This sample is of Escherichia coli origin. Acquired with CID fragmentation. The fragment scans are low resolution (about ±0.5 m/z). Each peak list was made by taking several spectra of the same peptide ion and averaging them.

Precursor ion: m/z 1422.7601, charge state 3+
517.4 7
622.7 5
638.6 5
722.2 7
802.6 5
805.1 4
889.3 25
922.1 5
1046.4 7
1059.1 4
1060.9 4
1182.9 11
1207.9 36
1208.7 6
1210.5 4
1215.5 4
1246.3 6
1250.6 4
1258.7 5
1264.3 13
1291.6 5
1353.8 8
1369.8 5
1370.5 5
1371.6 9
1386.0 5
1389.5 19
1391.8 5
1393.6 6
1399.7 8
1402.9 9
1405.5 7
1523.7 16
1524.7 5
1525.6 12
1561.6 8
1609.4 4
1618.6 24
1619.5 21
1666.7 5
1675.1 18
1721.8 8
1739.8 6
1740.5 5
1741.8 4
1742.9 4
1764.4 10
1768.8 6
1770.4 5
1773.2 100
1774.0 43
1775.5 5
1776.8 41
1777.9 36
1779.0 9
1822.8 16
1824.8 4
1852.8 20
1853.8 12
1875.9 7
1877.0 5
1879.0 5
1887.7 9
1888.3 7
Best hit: Q(-17.03)PGEVEVPVIGGHSGVTILPLLSQVPGVSFTEQEVADLTKR, probability 0.90
Modified residues: cyclisation to pyroglutamate on Q1 | Chemical formula: C191H309N49O61 | Explained intensity: 60% | Bond coverage: 12 of 40 | From protein: Malate dehydrogenase (mdh, P61889) | Position in protein: 165-205
Interpreted peaks:
517.4 → y4+
722.2 → b7+
889.3 → y16++
1207.9 → y22++
1264.3 → y23++
1371.6 → y25++
1523.7 → y13+
1524.7 → y13+ isotope
1525.6 → b16+
1561.6 → y29++
1618.6 → y31++
1675.1 → y32++
1721.8 → b18-H2O+
1739.8 → b18+
1764.4 → y34-NH3++ or y34-H2O++
1773.2 → y34++
1776.8 → y16+
1777.9 → y16+ isotope
1822.8 → y35++
1852.8 → b19+
1853.8 → b19+ isotope
1875.9 → y17+
1877.0 → y17+ isotope